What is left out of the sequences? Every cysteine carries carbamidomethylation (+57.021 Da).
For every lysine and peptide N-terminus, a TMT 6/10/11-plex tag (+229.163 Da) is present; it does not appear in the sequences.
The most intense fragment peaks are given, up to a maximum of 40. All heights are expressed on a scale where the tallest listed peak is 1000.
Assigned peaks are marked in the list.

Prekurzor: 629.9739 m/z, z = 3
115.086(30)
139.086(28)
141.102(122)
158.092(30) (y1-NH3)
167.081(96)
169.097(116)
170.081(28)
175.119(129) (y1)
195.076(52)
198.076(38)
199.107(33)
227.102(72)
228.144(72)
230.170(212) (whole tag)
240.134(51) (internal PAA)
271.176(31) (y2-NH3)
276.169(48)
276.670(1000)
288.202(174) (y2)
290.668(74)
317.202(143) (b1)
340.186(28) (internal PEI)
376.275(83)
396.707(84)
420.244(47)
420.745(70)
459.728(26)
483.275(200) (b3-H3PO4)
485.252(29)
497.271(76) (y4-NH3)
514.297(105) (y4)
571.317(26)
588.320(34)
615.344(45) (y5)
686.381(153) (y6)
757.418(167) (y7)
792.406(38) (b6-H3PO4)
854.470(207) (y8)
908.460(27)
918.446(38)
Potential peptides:
- SPS(ph)PPDGSPAATPEIR 0.98
Formula: C75[13C]4H128N20[15N]O30P
Theoretical neutral mass: 1886.8978 Da
Error: +1.1 ppm
Bonds covered: 8 of 15
Source protein: Myc box-dependent-interacting protein 1 (BIN1, O00499)
Protein positions: 296-311
Taxon: Homo sapiens
Order not fixed by the main ion series: P2-S8, P13-E14

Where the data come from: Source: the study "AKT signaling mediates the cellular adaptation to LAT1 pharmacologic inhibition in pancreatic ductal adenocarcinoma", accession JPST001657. The sample analysed here came from Homo sapiens. The peptides result from digestion with trypsin. Recorded on Q Exactive.